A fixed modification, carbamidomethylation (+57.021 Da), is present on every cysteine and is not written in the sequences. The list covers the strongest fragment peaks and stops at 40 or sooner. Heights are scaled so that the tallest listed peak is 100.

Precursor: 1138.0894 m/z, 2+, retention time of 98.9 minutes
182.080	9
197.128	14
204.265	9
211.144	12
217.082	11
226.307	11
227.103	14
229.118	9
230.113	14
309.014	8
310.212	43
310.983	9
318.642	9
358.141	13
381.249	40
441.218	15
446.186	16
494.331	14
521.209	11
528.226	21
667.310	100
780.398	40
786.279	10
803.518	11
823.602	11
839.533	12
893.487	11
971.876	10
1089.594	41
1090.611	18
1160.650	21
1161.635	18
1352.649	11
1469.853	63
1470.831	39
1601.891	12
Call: EVTDTQMPLVAPVILPEMYK picked at isotope +1
Match probability: 90%
Also possible: nothing close
Mods: none
Formula: C103H168N22O31S2
Calculated mass: 2273.1687 Da
Source protein: Importin-9 (IPO9, Q96P70)
Location: 176-195
Taxon: Homo sapiens
Observed mass: 2274.164 Da (M+1 peak)
Fragment matches: y3+ (441.218) | y5+ (667.310) | y6+ (780.398) | y7+ (893.487) | y9+ (1089.594) | y10+ (1160.650) | y13+ (1469.853) | b2+ (229.118) | b5-H2O+ (528.226) | internal PV (197.128) | internal PL (211.144) | internal TD (217.082) | internal PE (227.103) | internal TQ (230.113) | internal PLV (310.212) | internal PEM (358.141) | internal PLVA (381.249) | internal TDTQ (446.186) | internal PEMY (521.209)

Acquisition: The sample comes from Homo sapiens. The peptides come from proteins digested with trypsin. Fragmentation used: HCD.